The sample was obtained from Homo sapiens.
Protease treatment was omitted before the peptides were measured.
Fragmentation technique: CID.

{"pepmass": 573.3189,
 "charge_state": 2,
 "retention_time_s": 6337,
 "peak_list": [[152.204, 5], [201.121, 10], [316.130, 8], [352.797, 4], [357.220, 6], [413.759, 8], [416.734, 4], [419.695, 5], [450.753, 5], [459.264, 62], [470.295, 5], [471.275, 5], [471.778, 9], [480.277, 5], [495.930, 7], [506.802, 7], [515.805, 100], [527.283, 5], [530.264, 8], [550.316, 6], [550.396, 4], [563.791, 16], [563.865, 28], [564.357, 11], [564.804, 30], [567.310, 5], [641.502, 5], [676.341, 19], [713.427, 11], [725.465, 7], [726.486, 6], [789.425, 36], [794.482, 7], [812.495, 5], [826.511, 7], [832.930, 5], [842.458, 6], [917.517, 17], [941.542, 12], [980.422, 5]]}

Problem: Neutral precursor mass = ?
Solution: 1144.623 Da, found by subtracting 1.00728 from the m/z and multiplying the difference by 2.

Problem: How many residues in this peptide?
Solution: 9 residues long.

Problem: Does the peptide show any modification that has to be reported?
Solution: Nope.

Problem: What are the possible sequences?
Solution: DIKLRVSEW 0.99

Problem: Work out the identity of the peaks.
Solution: 201.121 is a2 | 316.130 is y2-H2O | 450.753 is y7-NH3++ | 459.264 is y7++ | 470.295 is b4 | 471.275 is b8++ | 506.802 is y8-H2O++ | 515.805 is y8++ | 564.804 is prec-NH3++ | 676.341 is y5 | 725.465 is b6 | 789.425 is y6 | 794.482 is b7-H2O | 812.495 is b7 | 917.517 is y7 | 941.542 is b8

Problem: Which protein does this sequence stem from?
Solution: Ubiquitin carboxyl-terminal hydrolase 13 (USP13, Q92995), residues 309 to 317.